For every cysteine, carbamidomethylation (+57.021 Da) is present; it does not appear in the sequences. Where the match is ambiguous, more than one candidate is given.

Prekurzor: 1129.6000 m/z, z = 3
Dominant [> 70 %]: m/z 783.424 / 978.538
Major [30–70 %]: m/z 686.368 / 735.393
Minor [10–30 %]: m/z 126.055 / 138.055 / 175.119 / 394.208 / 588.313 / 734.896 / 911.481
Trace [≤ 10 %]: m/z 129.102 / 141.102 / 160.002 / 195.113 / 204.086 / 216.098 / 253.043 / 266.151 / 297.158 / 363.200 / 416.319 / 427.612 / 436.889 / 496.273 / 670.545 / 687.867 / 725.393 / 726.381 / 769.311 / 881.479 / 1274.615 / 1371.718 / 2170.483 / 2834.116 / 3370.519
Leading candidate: (+43.01)-TQPPTTVSTGKPTSQVPAPPPPAQPPPAAVEAAR
Estimated probability: 0.60
Interpreted peaks: 175.119 y(1), 195.113 int PP, 216.098 int SQ, 266.151 int PAP, 363.200 int PAPP, 394.208 int PPAQ, 496.273 int PPTTV, 588.313 int PPPPAQ, 686.368 y(14)++, 726.381 y(15)-NH3++, 734.896 y(15)++, 783.424 y(16)++, 881.479 y(9), 911.481 b(18)++, 978.538 y(10), 1371.718 y(14)

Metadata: Sampled organism(s): Homo sapiens. Experimental condition: material: fibroblast cells; treatment: interleukin 1-beta; extract: nuclear protein fraction; method: data-dependent LC-MS/MS, Q Exactive, label-free. Protein digestion was performed with trypsin. The fragments were produced by HCD.